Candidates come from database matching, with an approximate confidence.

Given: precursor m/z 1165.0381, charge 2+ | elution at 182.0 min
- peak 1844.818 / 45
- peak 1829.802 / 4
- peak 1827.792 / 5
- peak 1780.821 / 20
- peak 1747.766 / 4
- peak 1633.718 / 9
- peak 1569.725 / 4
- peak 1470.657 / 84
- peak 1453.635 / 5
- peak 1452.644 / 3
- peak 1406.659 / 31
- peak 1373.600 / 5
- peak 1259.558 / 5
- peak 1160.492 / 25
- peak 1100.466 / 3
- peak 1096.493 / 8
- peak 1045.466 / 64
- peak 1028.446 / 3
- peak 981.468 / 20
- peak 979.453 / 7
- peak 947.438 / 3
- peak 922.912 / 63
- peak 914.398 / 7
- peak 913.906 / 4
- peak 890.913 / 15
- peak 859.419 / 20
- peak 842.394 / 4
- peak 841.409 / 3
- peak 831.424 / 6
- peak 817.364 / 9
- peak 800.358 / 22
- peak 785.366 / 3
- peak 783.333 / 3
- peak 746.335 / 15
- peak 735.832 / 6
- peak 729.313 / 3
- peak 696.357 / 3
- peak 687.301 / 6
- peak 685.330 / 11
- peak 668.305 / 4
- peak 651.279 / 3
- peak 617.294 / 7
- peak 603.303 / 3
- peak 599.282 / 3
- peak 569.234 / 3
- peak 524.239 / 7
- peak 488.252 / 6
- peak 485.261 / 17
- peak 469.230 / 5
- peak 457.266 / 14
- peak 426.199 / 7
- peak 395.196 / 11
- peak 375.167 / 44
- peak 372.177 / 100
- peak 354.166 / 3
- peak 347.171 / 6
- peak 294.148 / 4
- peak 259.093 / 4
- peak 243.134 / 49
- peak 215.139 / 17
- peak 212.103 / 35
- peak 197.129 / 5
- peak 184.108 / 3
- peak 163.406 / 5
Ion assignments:
y2 294.148
y3 395.196
y4 524.239
y5 687.301
y8 1045.466
y9 1160.492
y10 1259.558
y11 1373.600
y12 1470.657
y12^2 735.832
y13 1633.718
y13^2 817.364
y14 1747.766
y15 1844.818
y15^2 922.912
y16^2 979.453
b2 243.134
b3 372.177
b4 485.261
b6 696.357
b7 859.419
y6-18 783.333
y8-64 981.468
y8-17 1028.446
y9-64 1096.493
y12-64 1406.659
y12-18 1452.644
y12-17 1453.635
y13-64 1569.725
y13-64^2 785.366
y15-64 1780.821
y15-17 1827.792
y15-64^2 890.913
y15-18^2 913.906
y15-17^2 914.398
b3-18 354.166
b7-18 841.409
b7-17 842.394
a2 215.139
a4 457.266
a7 831.424
int PN-28 184.108
int PN 212.103
int EE 259.093
int PNY 375.167
int PNVD 426.199
int EEIP 469.230
int IPNY 488.252
int PFNYE 651.279
int PNYPNV 685.330
Leading candidate: LEEIPNYPNVDPFNYETM[+15.9949]K (almost certain)
Modified residues: oxidation on M18; Theoretical neutral mass: 2328.0620 Da; Precursor mass error: -0.2 ppm; Intensity explained: 91%; Observed mass: 2328.062 Da

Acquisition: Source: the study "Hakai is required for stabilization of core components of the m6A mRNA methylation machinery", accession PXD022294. Derived from Drosophila melanogaster. The sample: strain: S2R+; material: cells; genotype: control knockdown (lacZ dsRNA). Proteins were proteolysed with trypsin. Acquired on Q Exactive Plus with HCD.